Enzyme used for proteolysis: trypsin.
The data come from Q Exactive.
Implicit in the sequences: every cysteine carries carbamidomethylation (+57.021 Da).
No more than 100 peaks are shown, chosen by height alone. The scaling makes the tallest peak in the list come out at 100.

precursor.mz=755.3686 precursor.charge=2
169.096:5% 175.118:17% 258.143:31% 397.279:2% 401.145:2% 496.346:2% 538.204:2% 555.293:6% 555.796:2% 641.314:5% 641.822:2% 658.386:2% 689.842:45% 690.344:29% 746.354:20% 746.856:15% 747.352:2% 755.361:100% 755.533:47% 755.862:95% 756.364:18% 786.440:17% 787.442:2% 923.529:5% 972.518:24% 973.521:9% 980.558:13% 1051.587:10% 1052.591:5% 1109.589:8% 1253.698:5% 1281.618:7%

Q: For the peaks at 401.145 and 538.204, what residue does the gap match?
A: Gap: 137.059 | Match: histidine (H) | Residue mass: 137.059

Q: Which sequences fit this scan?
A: MPGDHWQELAGLR
Chance of being right: 0.99
Other possibilities: none close

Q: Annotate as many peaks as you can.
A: y1 at 175.118 | y6 at 658.386 | y7 at 786.440 | y8 at 972.518 | y9 at 1109.589 | y9^2+ at 555.293 | y11 at 1281.618 | y11^2+ at 641.314 | y12^2+ at 689.842 | b4 at 401.145 | b5 at 538.204 | precursor-H2O^2+ at 746.354 | precursor^2+ at 755.361 | y9^2+ isotope at 555.796 | y12^2+ isotope at 690.344 | precursor-H2O^2+ isotope at 746.856 | precursor-H2O^2+ 2nd isotope at 747.352 | precursor^2+ isotope at 755.862 | precursor^2+ 2nd isotope at 756.364 | y7 isotope at 787.442 | y8 isotope at 973.521

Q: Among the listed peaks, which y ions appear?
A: y1, y6, y7, y8, y9, y11 and y12.